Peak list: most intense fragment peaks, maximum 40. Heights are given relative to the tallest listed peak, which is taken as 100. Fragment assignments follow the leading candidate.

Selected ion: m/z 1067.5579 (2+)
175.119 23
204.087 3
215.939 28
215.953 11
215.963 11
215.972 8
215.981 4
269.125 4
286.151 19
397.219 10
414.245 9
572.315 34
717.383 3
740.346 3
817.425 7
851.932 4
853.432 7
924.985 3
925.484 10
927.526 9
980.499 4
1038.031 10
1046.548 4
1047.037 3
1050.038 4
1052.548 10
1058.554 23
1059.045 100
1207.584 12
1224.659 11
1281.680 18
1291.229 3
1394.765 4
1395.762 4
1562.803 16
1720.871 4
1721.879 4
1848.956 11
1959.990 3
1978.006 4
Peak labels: 175.119 y1 +R; 414.245 y4 +PAA; 572.315 y6 +AS; 927.526 y9 +LLE; 1224.659 y12 +PAE; 1281.680 y13 +G; 1394.765 y14 +L; 1848.956 y18; 924.985 y18^2; 1978.006 y19 +E; 286.151 b2 +RE; 740.346 b6; 853.432 b7 +L; 1207.584 b11; 717.383 b13^2 +LL; 1562.803 b14 +E; 817.425 b15^2 +A; 1720.871 b16 +S; 1959.990 b19 +PAA; 980.499 b19^2; 397.219 y4-NH3; 269.125 b2-NH3; 851.932 b16-H2O^2; 1058.554 parent-H2O^2; 1059.045 parent-NH3^2; 1395.762 y14 isotope; 1721.879 b16 isotope
Candidate sequences:
1) REPYGHLGPAELLEASPAAR (confidence 0.99)
Modified residues: none; Theoretical neutral mass: 2133.0967 Da; Explained intensity: 76%; Backbone bonds with an ion: 11 of 19; Source protein: Ribosomal oxygenase 1 (RIOX1, Q9H6W3); Observed mass: 2133.101 Da

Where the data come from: Sample conditions: material: SDS-PAGE gel band of immunoprecipitate; treatment: immunoprecipitation with monoclonal antibody; extract: antibody pull-down, in-gel digest. The proteins had been digested by trypsin. The peptide ions were fragmented by HCD.